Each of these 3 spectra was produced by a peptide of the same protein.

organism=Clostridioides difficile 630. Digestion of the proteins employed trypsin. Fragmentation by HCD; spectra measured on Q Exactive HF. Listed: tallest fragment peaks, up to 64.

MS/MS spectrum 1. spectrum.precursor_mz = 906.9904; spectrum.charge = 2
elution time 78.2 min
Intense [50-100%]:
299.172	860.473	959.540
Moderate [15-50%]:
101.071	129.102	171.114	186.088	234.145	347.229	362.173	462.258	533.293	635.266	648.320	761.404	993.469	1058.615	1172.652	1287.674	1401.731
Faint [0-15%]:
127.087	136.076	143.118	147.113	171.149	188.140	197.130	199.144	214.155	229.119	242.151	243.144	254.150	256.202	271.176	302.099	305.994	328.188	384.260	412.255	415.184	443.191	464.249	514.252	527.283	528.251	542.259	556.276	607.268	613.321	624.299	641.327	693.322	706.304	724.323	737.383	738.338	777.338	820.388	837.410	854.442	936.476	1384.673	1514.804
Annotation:
| m/z | ion |
|---|---|
| 147.113 | y(1) |
| 234.145 | y(2) |
| 347.229 | y(3) |
| 462.258 | y(4) |
| 533.293 | y(5) |
| 648.320 | y(6) |
| 761.404 | y(7) |
| 860.473 | y(8) |
| 959.540 | y(9) |
| 1058.615 | y(10) |
| 1172.652 | y(11) |
| 1287.674 | y(12) |
| 1401.731 | y(13) |
| 1514.804 | y(14) |
| 171.114 | b(2) |
| 299.172 | b(3) |
| 412.255 | b(4) |
| 641.327 | b(6) |
| 854.442 | b(8) |
| 129.102 | y(1)-18 |
| 624.299 | b(6)-17 |
| 738.338 | b(7)-17 |
| 837.410 | b(8)-17 |
| 936.476 | b(9)-17 |
| 143.118 | a(2) |
| 271.176 | a(3) |
| 384.260 | a(4) |
| 171.149 | VV-28 internal |
| 186.088 | GQ internal |
| 199.144 | VV internal |
| 214.155 | QI-28 internal |
| 229.119 | LD internal |
| 242.151 | QI internal |
| 302.099 | DAD internal |
| 328.188 | VLD internal |
| 415.184 | LDAD internal |
| 443.191 | NDNV internal |
| 101.071 | Q immonium |
Putative peptide: LGQINDNVVVLDADLSK (confidence 99%)

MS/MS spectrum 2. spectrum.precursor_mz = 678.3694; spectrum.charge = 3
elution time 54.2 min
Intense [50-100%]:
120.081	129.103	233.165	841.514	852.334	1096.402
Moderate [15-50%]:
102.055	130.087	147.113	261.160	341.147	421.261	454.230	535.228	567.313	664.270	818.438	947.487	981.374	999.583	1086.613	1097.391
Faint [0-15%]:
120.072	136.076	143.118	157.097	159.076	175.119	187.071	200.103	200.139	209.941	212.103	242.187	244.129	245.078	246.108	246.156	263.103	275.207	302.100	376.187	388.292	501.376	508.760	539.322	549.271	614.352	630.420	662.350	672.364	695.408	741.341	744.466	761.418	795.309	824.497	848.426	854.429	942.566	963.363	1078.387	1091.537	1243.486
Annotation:
| m/z | ion |
|---|---|
| 147.113 | y(1) |
| 275.207 | y(2) |
| 388.292 | y(3) |
| 501.376 | y(4) |
| 630.420 | y(5) |
| 744.466 | y(6) |
| 841.514 | y(7) |
| 421.261 | y(7)^2 |
| 942.566 | y(8) |
| 999.583 | y(9) |
| 1086.613 | y(10) |
| 157.097 | b(2) |
| 614.352 | b(6) |
| 761.418 | b(7) |
| 818.438 | b(8) |
| 947.487 | b(9) |
| 1091.537 | b(11) |
| 130.087 | y(1)-17 |
| 824.497 | y(7)-17 |
| 508.760 | b(10)-18^2 |
| 129.103 | a(2) |
| 242.187 | a(3) |
| 672.364 | parent-18^3 |
| 159.076 | GT internal |
| 187.071 | GE internal |
| 212.103 | PN internal |
| 244.129 | KD internal |
| 246.108 | SGT internal |
| 341.147 | PNE internal |
| 454.230 | PNEL internal |
| 567.313 | PNELL internal |
| 695.408 | PNELLK internal |
| 102.055 | E immonium |
| 120.081 | F immonium |
Putative peptide: VGIKDTFGESGTPNELLKK (confidence 99%)

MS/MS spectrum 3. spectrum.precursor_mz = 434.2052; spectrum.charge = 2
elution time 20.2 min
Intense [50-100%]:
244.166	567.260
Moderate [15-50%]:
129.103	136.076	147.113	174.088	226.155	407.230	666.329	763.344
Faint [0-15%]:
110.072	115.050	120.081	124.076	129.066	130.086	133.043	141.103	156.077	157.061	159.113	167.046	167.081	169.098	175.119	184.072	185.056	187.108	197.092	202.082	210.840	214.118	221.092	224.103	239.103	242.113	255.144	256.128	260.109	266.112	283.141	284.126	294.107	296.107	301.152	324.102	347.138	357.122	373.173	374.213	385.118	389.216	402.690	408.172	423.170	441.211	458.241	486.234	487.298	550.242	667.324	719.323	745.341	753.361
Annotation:
| m/z | ion |
|---|---|
| 147.113 | y(1) |
| 244.166 | y(2) |
| 407.230 | y(3) |
| 567.260 | y(4) |
| 666.329 | y(5) |
| 753.361 | y(6) |
| 202.082 | b(2) |
| 301.152 | b(3) |
| 129.103 | y(1)-18 |
| 130.086 | y(1)-17 |
| 226.155 | y(2)-18 |
| 389.216 | y(3)-18 |
| 184.072 | b(2)-18 |
| 185.056 | b(2)-17 |
| 283.141 | b(3)-18 |
| 284.126 | b(3)-17 |
| 174.088 | a(2) |
| 159.113 | SV-28 internal |
| 169.098 | SV-18 internal |
| 187.108 | SV internal |
| 260.109 | VC(cam) internal |
| 296.107 | C(cam)Y-28 internal |
| 324.102 | C(cam)Y internal |
| 347.138 | SVC(cam) internal |
| 423.170 | VC(cam)Y internal |
| 133.043 | C(cam) immonium |
| 136.076 | Y immonium |
Putative peptide: NSVC(cam)YPK (confidence 99%)

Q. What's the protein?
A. Transketolase, pyridine binding subunit (tkt2, Q180V8).

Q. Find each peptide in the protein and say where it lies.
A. LGQINDNVVVLDADLSK (17-33), NSVCYPK (91-97), VGIKDTFGESGTPNELLKK (274-292).

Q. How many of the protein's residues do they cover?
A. The covered part amounts to 43 of 313 residues (14%).